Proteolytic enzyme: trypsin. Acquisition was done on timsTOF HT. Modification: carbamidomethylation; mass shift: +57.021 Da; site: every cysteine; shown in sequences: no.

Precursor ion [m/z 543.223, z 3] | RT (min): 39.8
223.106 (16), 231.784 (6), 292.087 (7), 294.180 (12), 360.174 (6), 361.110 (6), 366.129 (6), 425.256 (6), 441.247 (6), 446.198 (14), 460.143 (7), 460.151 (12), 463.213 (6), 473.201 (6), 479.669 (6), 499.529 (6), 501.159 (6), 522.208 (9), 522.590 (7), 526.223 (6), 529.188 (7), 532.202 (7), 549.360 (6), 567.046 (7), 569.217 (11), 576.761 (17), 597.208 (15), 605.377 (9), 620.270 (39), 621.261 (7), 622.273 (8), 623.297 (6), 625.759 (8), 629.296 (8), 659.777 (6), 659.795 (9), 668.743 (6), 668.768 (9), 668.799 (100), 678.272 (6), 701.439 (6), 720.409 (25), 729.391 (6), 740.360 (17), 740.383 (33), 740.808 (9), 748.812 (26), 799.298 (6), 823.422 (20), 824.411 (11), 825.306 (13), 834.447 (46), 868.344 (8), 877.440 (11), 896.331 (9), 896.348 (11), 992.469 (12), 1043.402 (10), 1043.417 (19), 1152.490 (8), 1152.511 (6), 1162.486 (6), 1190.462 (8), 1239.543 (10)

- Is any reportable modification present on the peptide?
  No modifications to list.

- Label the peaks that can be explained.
  294.180 y2
441.247 y3
740.383 y6
877.440 y7
992.469 y8
1152.490 y9
576.761 y9²⁺
1239.543 y10
620.270 y10²⁺
668.799 y11²⁺
446.198 y11³⁺
748.812 y12²⁺
659.795 y11-H2O²⁺
460.151 internal PSCD
597.208 internal PSCDH

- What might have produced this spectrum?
  1. MCPSCDHPMAFFK (confident)